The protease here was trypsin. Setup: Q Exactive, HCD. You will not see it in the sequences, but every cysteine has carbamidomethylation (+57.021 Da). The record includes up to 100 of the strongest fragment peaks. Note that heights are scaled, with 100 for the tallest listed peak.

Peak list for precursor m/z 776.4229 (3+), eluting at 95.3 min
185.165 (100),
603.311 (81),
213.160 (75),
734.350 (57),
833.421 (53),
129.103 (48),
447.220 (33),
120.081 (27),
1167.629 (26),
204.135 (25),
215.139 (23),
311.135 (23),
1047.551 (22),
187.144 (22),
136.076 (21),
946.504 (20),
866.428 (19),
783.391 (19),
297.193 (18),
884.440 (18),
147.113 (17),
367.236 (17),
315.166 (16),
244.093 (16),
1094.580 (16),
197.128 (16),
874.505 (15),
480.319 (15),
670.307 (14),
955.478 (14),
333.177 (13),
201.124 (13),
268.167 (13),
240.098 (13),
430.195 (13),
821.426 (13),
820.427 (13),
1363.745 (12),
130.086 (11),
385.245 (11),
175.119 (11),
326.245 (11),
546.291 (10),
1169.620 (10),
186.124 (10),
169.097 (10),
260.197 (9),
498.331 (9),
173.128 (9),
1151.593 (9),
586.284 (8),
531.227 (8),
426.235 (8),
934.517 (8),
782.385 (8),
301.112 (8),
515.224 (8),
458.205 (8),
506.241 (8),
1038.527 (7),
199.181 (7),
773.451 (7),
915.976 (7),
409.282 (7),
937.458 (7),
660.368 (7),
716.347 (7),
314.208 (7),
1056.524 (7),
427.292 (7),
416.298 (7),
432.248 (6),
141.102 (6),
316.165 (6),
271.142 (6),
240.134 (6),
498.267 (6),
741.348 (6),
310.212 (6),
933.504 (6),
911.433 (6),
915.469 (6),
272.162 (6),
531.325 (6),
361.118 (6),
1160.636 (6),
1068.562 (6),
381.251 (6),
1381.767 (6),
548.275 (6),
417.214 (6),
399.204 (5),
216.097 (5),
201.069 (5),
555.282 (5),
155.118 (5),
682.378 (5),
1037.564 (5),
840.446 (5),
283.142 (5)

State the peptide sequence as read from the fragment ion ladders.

Neutral mass 2326.247 Da (precursor m/z 776.4229, 3+).

y ladder, read from the C-terminal end, beginning with water plus a proton (19.018):
y1 147.113: +128.095 = K
y2 204.135: +57.022 = G
y3 333.177: +129.042 = E
y4 447.220: +114.043 = N
y5 546.291: +99.071 = V
y6 603.311: +57.020 = G
y7 734.350: +131.039 = M
y8 833.421: +99.071 = V
y9 946.504: +113.083 = L/I
y10 1047.551: +101.047 = T
y11 1160.636: +113.085 = L/I
Step from the last y ion to MH+: 1166.62 = residues not identified by this step

b series, N-terminal end first, starting from the mass of a proton (1.007):
b2 213.160: +212.153 = maybe L/I + V; order not shown
b3 326.245: +113.085 = L/I
b4 427.292: +101.047 = T
b5 498.331: +71.039 = A
b 1167.629: +669.298 = residues not identified by this step
b 1381.767: +214.138 = maybe L/I + T; order not shown

Putting the steps together: <212.153>LTA<669.298>LTLVMGVNEGK. This is not a full sequence. Leu and Ile weigh the same, so both are written L.

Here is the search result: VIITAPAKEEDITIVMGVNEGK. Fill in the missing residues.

- VI: calculated 212.152, observed 212.153
- PAKEED: calculated 669.297, observed 669.298
The peptide's calculated mass is 2326.245 Da.

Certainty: 99%
Assigned peaks: y1-H2O (129.103), y1-NH3 (130.086), internal-AP-CO (141.102), y1 (147.113), internal-AP (169.097), a2 (185.165), y2-H2O (186.124), internal-IT-CO (187.144), internal-IT-H2O (197.128), y2 (204.135), b2 (213.160), internal-IT (215.139), internal-NE-CO (216.097), internal-APA (240.134), internal-NE (244.093), internal-GVN (271.142), internal-PAK (297.193), internal-NEG (301.112), internal-TIV (314.208), y3-H2O (315.166), b3 (326.245), y3 (333.177), b4-H2O (409.282), y8²⁺ (417.214), internal-PAKE (426.235), b4 (427.292), y4-NH3 (430.195), y4 (447.220), b5-H2O (480.319), b5 (498.331), y5 (546.291), internal-PAKEE (555.282), y6-NH3 (586.284), y6 (603.311), internal-PAKEED (670.307), b13-H2O²⁺ (682.378), y7-H2O (716.347), y7 (734.350), y8 (833.421), y17²⁺ (915.469), y17²⁺ 13C (915.976), y9 (946.504), y10 (1047.551), y11 (1160.636), b11 (1167.629), b13-H2O (1363.745), b13 (1381.767)